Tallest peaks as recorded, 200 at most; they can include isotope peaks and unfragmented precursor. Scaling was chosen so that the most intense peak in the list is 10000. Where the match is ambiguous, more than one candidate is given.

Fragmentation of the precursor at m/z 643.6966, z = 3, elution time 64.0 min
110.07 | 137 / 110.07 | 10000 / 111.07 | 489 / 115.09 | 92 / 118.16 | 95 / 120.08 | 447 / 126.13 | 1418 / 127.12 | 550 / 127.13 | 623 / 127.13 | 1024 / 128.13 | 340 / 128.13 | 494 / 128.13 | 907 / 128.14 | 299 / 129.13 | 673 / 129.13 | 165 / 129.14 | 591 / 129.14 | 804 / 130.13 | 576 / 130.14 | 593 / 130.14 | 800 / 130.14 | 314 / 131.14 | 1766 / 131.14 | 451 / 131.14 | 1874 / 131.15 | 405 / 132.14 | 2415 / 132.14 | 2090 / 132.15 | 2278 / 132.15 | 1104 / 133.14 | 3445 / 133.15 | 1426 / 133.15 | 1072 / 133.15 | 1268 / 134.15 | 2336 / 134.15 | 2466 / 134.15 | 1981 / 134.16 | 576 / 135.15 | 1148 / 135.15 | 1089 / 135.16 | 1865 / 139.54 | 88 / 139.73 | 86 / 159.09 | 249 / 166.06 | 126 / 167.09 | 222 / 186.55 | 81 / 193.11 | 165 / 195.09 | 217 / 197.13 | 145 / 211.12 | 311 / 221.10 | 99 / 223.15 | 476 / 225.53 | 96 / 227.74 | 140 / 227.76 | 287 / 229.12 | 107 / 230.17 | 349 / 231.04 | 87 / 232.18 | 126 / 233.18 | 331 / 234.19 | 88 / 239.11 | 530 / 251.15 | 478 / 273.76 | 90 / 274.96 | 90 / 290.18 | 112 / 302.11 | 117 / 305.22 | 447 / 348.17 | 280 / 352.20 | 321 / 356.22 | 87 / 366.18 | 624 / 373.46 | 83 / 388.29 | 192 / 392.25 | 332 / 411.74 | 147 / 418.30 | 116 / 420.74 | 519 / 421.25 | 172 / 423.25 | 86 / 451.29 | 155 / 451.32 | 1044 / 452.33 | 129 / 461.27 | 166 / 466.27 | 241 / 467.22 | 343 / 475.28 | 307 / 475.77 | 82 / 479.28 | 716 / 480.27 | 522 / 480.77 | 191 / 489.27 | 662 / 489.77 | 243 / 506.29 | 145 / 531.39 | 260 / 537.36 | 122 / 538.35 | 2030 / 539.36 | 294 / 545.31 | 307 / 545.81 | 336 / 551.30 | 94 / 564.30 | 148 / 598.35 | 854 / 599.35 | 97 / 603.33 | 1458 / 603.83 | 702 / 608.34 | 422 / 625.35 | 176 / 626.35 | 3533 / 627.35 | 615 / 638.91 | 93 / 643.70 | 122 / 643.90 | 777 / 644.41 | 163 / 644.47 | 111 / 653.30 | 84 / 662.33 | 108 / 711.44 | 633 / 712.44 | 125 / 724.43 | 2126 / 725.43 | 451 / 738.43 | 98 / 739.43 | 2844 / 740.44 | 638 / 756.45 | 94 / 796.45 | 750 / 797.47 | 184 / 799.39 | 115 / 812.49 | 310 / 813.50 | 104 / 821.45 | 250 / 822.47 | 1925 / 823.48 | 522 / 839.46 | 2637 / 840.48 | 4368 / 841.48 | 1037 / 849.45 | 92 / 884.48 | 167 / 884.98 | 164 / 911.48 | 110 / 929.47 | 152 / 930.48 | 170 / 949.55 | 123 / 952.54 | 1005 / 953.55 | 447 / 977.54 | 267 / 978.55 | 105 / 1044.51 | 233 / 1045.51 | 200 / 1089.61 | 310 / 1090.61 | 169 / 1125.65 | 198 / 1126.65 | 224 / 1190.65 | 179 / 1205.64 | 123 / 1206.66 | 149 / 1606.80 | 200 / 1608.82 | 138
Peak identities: [(110.07, "imm H"), (111.07, "imm H 13C"), (120.08, "imm F"), (126.13, "reporter ion"), (127.12, "reporter ion"), (127.13, "reporter ion"), (127.13, "reporter ion"), (128.13, "reporter ion"), (128.13, "reporter ion"), (128.13, "reporter ion"), (128.14, "reporter ion"), (129.13, "reporter ion"), (129.13, "reporter ion"), (129.14, "reporter ion"), (129.14, "reporter ion"), (130.13, "reporter ion"), (130.14, "reporter ion"), (130.14, "reporter ion"), (130.14, "reporter ion"), (131.14, "reporter ion"), (131.14, "reporter ion"), (131.14, "reporter ion"), (131.15, "reporter ion"), (132.14, "reporter ion"), (132.14, "reporter ion"), (132.15, "reporter ion"), (132.15, "reporter ion"), (133.14, "reporter ion"), (133.15, "reporter ion"), (133.15, "reporter ion"), (133.15, "reporter ion"), (134.15, "reporter ion"), (134.15, "reporter ion"), (134.15, "reporter ion"), (134.16, "reporter ion"), (135.15, "reporter ion"), (135.15, "reporter ion"), (135.16, "reporter ion"), (159.09, "imm W"), (211.12, "internal TH-CO"), (221.10, "internal TH-H2O"), (223.15, "internal HL-CO"), (229.12, "internal LD"), (239.11, "internal TH"), (251.15, "internal HL"), (302.11, "internal DW"), (305.22, "whole tag"), (352.20, "internal ITH"), (366.18, "internal HLD"), (392.25, "b1"), (451.29, "a2"), (451.32, "y1"), (452.33, "y1 13C"), (461.27, "b2-H2O"), (467.22, "internal THLD"), (479.28, "b2"), (480.27, "b6-H2O^2"), (480.77, "b6-H2O^2 13C"), (489.27, "b6^2"), (489.77, "b6^2 13C"), (538.35, "y2"), (539.36, "y2 13C"), (545.31, "y6^2"), (545.81, "b7^2"), (598.35, "a3"), (599.35, "a3 13C"), (603.33, "b8^2"), (603.83, "b8^2 13C"), (608.34, "b3-H2O"), (626.35, "b3"), (627.35, "b3 13C"), (643.70, "parent^3"), (711.44, "a4"), (712.44, "a4 13C"), (724.43, "y3"), (725.43, "y3 13C"), (739.43, "b4"), (740.44, "b4 13C"), (812.49, "a5"), (813.50, "a5 13C"), (821.45, "y4-H2O"), (822.47, "b5-H2O"), (823.48, "b5-H2O 13C"), (839.46, "y4"), (840.48, "b5"), (841.48, "b5 13C"), (949.55, "a6"), (952.54, "y5"), (953.55, "y5 13C"), (977.54, "b6"), (978.55, "b6 13C"), (1089.61, "y6"), (1090.61, "y6 13C"), (1190.65, "y7"), (1205.64, "b8")]
Sequences that fit:
#1 [+304.2071]-SSFITHLDWSK[+304.2071] - very strong, 99%
Modifications: a TMTpro tag on the N-terminus and a TMTpro tag on K11
Molecular formula: C77[13C]14H139N17[15N]4O24
Calculated mass: 1928.0653 Da
Bond coverage: 10 of 10
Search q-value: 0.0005
Source protein: Echinoderm microtubule-associated protein-like 3 (EML3, Q32P44)
Organism: Homo sapiens
Order taken from the database: none

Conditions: Taxonomy: Homo sapiens. The sample: material: cells. The protease here was trypsin. Note that fragmentation was by HCD.